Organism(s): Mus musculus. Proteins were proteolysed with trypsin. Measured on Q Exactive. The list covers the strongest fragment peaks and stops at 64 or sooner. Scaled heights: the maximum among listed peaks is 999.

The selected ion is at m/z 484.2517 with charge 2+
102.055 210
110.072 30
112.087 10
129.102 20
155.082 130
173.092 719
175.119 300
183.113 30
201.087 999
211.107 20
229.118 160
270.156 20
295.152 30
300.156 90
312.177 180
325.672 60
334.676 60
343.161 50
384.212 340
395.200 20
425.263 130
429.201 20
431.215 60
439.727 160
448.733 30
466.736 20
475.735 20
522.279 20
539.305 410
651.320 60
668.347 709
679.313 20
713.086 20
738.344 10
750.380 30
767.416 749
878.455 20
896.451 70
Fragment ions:
175.119	y1 +R
312.177	y2 +H
425.263	y3 +L
539.305	y4 +N
270.156	y4²⁺
668.347	y5 +E
334.676	y5²⁺
767.416	y6 +V
384.212	y6²⁺
896.451	y7 +E
448.733	y7²⁺
201.087	b2 +AE
300.156	b3 +V
429.201	b4 +E
295.152	y2-NH3
522.279	y4-NH3
651.320	y5-NH3
325.672	y5-H2O²⁺
878.455	y7-H2O
439.727	y7-H2O²⁺
173.092	a2
475.735	p-NH3²⁺
211.107	int(EV-H2O)
229.118	int(EV)
343.161	int(VEN)
102.055	E immonium
110.072	H immonium
112.087	R-NH3 immonium
Hits:
* AEVENLHR - 0.99
Calculated mass: 966.4883 Da; Precursor mass error: +0.6 ppm; Explained intensity: 94%; Cleavages seen: 7 of 7; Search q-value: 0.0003; Protein: Myelin-oligodendrocyte glycoprotein (Mog, Q61885); Location: 187-194; Organism: Mus musculus